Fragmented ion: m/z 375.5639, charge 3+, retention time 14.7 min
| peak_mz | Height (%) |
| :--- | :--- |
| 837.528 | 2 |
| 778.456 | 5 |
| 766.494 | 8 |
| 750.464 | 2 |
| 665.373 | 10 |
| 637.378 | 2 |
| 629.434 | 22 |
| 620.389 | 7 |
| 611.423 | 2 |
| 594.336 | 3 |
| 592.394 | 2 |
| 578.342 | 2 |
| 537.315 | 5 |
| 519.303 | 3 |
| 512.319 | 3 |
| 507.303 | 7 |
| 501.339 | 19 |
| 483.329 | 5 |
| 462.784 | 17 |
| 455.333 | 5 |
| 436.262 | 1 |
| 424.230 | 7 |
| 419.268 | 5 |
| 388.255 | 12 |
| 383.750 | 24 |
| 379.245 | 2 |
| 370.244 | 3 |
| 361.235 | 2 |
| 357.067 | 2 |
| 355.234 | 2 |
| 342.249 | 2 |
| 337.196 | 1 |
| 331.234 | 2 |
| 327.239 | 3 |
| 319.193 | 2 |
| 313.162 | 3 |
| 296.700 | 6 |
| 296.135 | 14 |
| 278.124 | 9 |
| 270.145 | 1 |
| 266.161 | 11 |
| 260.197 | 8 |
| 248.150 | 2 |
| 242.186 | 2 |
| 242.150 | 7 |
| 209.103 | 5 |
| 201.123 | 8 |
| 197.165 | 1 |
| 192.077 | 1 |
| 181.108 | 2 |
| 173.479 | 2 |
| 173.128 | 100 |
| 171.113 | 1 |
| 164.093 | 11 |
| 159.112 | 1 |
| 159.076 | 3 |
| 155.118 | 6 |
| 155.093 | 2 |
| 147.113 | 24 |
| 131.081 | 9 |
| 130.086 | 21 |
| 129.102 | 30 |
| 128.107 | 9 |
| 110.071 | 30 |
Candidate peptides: {"TVSAHKIGALK": "99%"}
Mods: none
Formula: C50H89N15O14
Monoisotopic mass: 1123.6713 Da
Share of listed intensity explained: 78%
Cleavage: one end was not made by the enzyme
Peaks accounted for:
imm H: 110.071
y1-18: 129.102
y1-17: 130.086
int SA-28: 131.081
y1: 147.113
int SA: 159.076
int IG: 171.113
a2: 173.128
int AH-28: 181.108
b2: 201.123
int AH: 209.103
int IGA: 242.150
y2-18: 242.186
y2: 260.197
int HK: 266.161
b3-18: 270.145
int SAH-18: 278.124
int SAH: 296.135
y3: 331.234
int AHK: 337.196
int IGAL: 355.234
y4-18: 370.244
int HKI: 379.245
y7^2: 383.750
y4: 388.255
y8^2: 419.268
int SAHK: 424.230
y9^2: 462.784
y5: 501.339
y10^2: 512.319
y6: 629.434
y7: 766.494
y8: 837.528

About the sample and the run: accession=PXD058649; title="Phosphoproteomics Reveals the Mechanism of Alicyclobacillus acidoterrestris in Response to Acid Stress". Sample from Alicyclobacillus acidoterrestris. The study asks how the juice-spoilage bacterium Alicyclobacillus acidoterrestris responds to acid stress at the level of protein phosphorylation. Log-phase cells were moved into medium at pH 2.0, 2.5, 3.0 or 4.0 (control) for 20 or 60 minutes and analysed by quantitative phosphoproteomics. Sample details: material: cells; medium: AAM medium. Proteolytic enzyme: trypsin. Precursors were fragmented using HCD; instrument: Q Exactive HF.